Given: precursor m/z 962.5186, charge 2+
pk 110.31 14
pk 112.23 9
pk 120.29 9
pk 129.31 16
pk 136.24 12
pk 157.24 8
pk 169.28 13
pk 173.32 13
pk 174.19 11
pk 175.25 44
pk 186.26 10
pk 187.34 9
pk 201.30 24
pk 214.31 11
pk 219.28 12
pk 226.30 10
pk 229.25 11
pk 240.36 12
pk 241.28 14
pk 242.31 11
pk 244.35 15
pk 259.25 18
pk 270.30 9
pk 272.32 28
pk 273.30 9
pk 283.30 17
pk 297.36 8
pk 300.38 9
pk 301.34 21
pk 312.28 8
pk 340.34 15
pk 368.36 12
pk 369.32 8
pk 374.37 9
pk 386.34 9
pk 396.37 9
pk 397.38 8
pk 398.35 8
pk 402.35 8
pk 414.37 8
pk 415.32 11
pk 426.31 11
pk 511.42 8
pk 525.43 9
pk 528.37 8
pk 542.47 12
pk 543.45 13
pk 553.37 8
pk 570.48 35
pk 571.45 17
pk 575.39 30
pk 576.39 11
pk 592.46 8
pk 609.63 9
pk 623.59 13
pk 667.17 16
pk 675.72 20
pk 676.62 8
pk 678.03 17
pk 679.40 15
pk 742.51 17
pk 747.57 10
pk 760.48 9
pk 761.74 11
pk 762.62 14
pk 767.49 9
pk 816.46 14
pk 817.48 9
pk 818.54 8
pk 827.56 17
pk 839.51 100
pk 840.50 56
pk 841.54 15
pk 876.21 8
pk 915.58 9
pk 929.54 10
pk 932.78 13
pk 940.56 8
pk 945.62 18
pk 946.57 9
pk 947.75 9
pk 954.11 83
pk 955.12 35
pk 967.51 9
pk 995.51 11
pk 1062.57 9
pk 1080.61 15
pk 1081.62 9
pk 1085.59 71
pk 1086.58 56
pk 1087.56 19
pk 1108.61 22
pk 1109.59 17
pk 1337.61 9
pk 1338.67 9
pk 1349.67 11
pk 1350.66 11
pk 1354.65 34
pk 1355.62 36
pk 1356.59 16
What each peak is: 175.25 = y1 +R; 402.35 = y3 +LN; 592.46 = y4 +W[Trp->Kynurenin]; 679.40 = y5 +S; 816.46 = y6 +H; 929.54 = y7 +I; 1085.59 = y9 +GV; 543.45 = y9^2; 1354.65 = y12 +PGD; 678.03 = y12^2; 214.31 = b3 +GGV; 301.34 = b4 +S; 414.37 = b5 +L; 570.48 = b6 +R; 839.51 = b9 +PGD; 995.51 = b11 +GV; 1108.61 = b12 +I; 157.24 = y1-18; 575.39 = y4-17; 283.30 = b4-18; 396.37 = b5-18; 553.37 = b6-17; 186.26 = a3; 386.34 = a5; 542.47 = a6; 110.31 = imm. H; 571.45 = b6 M+1; 576.39 = y4-17 M+1; 817.48 = y6 M+1; 840.50 = b9 M+1; 1086.58 = y9 M+1; 1109.59 = b12 M+1; 1355.62 = y12 M+1
Peptide: GGVSLRPGDGVIHSW[Trp->Kynurenin]LNR
Probability: 90%
Mods: oxidation to kynurenine on W15 | Elemental formula: C83H134N28O25 | Calculated monoisotopic mass: 1923.0075 Da | Mass error: +7.9 ppm | Intensity explained: 46% | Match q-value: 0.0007 | Protein match: Aconitate hydratase B (acnB, P36683) | Measured neutral mass: 1923.023 Da | Residues whose order the peaks leave open: G1-V3, P7-D9, G10-V11, L16-N17

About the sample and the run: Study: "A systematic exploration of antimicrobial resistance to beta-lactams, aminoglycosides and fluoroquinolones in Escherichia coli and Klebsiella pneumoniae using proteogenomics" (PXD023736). The sample comes from Escherichia coli. Overnight Mueller-Hinton II broth cultures pelleted; lysis in deoxycholate buffer with heat and sonication, reduction, alkylation, acetone precipitation, trypsin digestion; nano-LC C18 90-min gradient, Orbitrap Fusion Lumos DDA, HCD with ion trap MS/MS. The sample: material: cell pellet; medium: Mueller-Hinton II broth; time: overnight culture. Proteolysis: trypsin. Fragmentation: HCD; instrument: Orbitrap Fusion Lumos. The fragment scans are low resolution (about ±0.5 m/z).